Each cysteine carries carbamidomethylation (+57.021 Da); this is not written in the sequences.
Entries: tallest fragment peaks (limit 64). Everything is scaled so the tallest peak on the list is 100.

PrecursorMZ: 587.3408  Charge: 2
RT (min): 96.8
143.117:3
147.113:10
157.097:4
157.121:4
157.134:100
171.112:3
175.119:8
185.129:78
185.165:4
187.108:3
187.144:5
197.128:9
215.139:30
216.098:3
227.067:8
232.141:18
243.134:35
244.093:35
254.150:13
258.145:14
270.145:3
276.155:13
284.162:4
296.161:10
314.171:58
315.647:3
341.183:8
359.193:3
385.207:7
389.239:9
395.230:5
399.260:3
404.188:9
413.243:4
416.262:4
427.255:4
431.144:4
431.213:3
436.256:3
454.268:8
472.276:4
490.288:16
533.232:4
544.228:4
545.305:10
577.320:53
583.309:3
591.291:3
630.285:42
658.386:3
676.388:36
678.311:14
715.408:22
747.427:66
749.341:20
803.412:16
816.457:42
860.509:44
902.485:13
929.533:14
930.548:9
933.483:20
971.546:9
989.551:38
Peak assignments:
147.11 y1
276.16 y2
389.24 y3
490.29 y4
577.32 y5
676.39 y6
747.43 y7
860.51 y8
989.55 y9
185.13 b2
314.17 b3
427.26 b4
258.15 y2-18
472.28 y4-18
971.55 y9-18
296.16 b3-18
157.13 a2
399.26 a4
143.12 AV-28 internal
171.11 AV internal
187.11 VS internal
187.14 TI-28 internal
197.13 TI-18 internal
215.14 TI internal
243.13 LE internal
359.19 AVST internal
431.21 STIE internal
Likeliest peptide: ALELAVSTIEK - 99%
Formula: C52H92N12O18
Precursor error: +1.5 ppm
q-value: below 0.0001
Source protein: Protein RecA (recA, P62212)
Protein positions: 17-27
Protein's organism: Bdellovibrio bacteriovorus
Neutral mass: 1172.667 Da

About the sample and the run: Sample conditions: organism: Bdellovibrio bacteriovorus; material: cells; extract: whole cell extract; method: Q Exactive, HCD, 120 min gradient. Protease for the digest: trypsin. Method used for fragmentation: HCD.